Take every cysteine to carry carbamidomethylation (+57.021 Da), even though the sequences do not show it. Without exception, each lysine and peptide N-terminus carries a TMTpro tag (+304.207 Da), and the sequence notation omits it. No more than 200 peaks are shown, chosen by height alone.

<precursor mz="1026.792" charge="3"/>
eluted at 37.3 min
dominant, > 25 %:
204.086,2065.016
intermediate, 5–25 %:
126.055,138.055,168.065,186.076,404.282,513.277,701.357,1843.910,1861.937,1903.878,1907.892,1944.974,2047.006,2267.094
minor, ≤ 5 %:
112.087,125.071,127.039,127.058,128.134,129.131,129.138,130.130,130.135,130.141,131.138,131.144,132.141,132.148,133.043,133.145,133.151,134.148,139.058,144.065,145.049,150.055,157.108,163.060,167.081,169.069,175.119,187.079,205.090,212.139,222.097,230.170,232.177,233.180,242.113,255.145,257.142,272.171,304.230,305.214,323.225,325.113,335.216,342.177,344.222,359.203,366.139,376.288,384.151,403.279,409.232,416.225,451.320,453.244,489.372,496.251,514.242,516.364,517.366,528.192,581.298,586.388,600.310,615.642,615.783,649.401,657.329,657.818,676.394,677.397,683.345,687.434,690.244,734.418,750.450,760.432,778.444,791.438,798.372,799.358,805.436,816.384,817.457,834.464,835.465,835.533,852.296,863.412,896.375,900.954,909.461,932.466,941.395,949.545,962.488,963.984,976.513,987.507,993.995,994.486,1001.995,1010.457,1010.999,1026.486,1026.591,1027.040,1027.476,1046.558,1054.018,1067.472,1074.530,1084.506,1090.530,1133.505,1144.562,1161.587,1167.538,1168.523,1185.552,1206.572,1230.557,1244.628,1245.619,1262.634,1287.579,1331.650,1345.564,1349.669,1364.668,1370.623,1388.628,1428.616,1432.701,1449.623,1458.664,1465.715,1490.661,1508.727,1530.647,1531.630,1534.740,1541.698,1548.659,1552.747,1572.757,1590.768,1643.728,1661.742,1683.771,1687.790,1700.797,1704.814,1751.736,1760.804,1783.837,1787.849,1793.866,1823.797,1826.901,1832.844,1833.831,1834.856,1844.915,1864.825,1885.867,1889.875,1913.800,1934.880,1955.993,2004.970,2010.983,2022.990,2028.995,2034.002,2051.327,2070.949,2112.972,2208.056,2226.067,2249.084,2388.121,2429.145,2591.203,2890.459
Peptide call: VICTGPN[Glycan:HexNAc2Hex5]DTSPGSPR, probability 0.90
Theoretical neutral mass: 3077.3553 Da
Bonds covered: 10 of 14
Neutral mass: 3077.354 Da
Order taken from the database: P6-N7, P11-S13, P14-R15
Matched peaks:
mz,ion
112.09,R-NH3 immonium
128.13,tag reporter
129.13,tag reporter
129.14,tag reporter
130.13,tag reporter
130.14,tag reporter
130.14,tag reporter
131.14,tag reporter
131.14,tag reporter
132.14,tag reporter
132.15,tag reporter
133.04,C(cam) immonium
133.15,tag reporter
133.15,tag reporter
134.15,tag reporter
138.06,oxonium HexNAc fragment
139.06,oxonium HexNAc fragment 13C
144.07,oxonium HexNAc fragment
157.11,y1-H2O
168.07,oxonium HexNAc-2H2O
169.07,oxonium HexNAc-2H2O 13C
186.08,oxonium HexNAc-H2O
187.08,oxonium HexNAc-H2O 13C
204.09,oxonium HexNAc
205.09,oxonium HexNAc 13C
242.11,int SPG
272.17,y2
305.21,tag ion
366.14,oxonium HexHexNAc
376.29,a1
384.15,int GPND
404.28,b1
513.28,y5
517.37,b2
600.31,y6
677.40,b3
701.36,y7
750.45,a4
778.44,b4
816.38,y8
835.47,b5
1161.59,b8
1861.94,Y0
2065.02,Y1

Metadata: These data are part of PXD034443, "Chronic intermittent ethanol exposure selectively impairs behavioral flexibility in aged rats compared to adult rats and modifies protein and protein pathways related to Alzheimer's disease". The origin of the sample is Rattus norvegicus. Conditions of this sample: material: hippocampus; time: aged (70 weeks old at start); tmt mix: ethanol gavage and water gavage rats; fraction: 21. Peptides were generated by digestion with trypsin. Analysis was carried out on Q Exactive HF.